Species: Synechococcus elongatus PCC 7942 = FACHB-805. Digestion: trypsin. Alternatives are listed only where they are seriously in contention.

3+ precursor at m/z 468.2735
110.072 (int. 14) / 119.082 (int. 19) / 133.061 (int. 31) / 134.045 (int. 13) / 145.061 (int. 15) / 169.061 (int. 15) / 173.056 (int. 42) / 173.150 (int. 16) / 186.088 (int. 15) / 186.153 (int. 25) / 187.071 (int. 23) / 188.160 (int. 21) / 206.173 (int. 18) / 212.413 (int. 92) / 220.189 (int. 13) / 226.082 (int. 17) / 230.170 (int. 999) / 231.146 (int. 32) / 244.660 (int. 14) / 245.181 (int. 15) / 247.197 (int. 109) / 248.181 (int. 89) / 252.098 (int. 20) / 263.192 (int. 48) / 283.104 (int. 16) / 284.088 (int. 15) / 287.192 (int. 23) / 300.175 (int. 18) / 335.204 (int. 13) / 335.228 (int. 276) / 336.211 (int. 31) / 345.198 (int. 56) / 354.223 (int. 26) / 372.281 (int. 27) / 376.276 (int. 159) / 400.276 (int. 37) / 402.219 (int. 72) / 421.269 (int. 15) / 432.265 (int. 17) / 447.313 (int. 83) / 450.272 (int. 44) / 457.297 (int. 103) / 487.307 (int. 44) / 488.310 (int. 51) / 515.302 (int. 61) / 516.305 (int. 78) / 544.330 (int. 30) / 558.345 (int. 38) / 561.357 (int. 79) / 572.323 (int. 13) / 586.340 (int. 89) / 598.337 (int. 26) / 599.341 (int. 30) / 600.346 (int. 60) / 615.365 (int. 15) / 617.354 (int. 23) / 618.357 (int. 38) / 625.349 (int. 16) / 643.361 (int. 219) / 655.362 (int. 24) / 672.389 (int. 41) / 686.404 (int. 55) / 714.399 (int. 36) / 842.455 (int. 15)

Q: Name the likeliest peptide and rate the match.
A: [TMT6plex]-GLGEGAQNAK[TMT6plex]
Reliability: very high

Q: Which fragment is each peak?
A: 376.276: y1, 447.313: y2, 561.357: y3, 287.192: b1, 400.276: b2, 457.297: b3, 586.340: b4, 643.361: b5, 714.399: b6, 842.455: b7, 544.330: y3-NH3, 672.389: y4-NH3, 625.349: b5-H2O, 372.281: a2, 558.345: a4, 615.365: a5, 686.404: a6, 230.170: whole tag

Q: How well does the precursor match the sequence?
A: We calculate m/z 468.2733, so the error is +0.4 ppm.

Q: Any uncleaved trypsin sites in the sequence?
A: No missed cleavages.

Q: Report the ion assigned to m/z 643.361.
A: Peak m/z 643.361 -> b5: the first 5 residues (GLGEG), charge 1+.